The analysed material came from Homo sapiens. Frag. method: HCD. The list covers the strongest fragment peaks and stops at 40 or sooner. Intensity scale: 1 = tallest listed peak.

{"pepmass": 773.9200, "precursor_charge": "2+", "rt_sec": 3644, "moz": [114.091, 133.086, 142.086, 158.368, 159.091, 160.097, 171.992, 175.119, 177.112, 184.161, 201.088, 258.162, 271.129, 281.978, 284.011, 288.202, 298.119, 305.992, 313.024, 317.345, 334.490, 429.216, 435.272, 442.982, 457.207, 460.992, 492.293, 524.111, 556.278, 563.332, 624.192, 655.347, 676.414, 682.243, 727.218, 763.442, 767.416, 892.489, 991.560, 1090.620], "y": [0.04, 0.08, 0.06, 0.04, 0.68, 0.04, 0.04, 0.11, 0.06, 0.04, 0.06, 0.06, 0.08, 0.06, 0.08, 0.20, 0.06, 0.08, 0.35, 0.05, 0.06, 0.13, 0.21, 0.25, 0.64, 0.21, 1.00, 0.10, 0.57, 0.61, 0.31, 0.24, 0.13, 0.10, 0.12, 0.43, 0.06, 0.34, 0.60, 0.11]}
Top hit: [+42.0106]-VEWVVESIAGFLR [99%]
Modified residues: acetylation on the N-terminus
Molecular formula: C73H111N17O20
Theoretical neutral mass: 1545.8191 Da
Precursor error: +4.1 ppm
Bonds covered: 12 of 12
Protein: Cilia- and flagella-associated protein 36 (CFAP36, Q96G28)
Measured neutral mass: 1545.825 Da
What each peak is: y1 175.119, y2 288.202, y3 435.272, y4 492.293, y5 563.332, y6 676.414, y7 763.442, y8 892.489, y9 991.560, y10 1090.620, b1 142.086, b2 271.129, b3 457.207, b4 556.278, b5 655.347, a1 114.091, a3 429.216, imm. W 159.091, imm. W isotope 160.097